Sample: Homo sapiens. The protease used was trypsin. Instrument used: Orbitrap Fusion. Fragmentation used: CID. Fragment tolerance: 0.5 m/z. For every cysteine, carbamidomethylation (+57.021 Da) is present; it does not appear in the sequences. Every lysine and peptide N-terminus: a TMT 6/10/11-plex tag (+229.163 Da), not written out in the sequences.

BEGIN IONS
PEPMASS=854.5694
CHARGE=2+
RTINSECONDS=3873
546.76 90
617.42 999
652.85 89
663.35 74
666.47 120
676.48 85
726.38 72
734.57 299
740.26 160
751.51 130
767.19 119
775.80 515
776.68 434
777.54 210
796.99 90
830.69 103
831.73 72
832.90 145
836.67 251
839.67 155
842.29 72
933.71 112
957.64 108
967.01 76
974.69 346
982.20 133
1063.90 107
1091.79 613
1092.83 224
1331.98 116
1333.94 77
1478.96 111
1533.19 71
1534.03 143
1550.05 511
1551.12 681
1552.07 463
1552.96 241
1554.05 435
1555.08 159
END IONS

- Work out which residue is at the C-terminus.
  K (lysine).

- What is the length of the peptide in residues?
  It has 7 residues.

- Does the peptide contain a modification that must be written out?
  The answer is no.

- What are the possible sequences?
  FKKPGSK 95%

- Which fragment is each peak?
  y4 at 617.42 | y5 at 974.69 | y6 at 1331.98 | y6^2 at 666.47 | b2 at 734.57 | b3 at 1091.79 | y5-NH3 at 957.64 | a3 at 1063.90 | b3 iso1 at 1092.83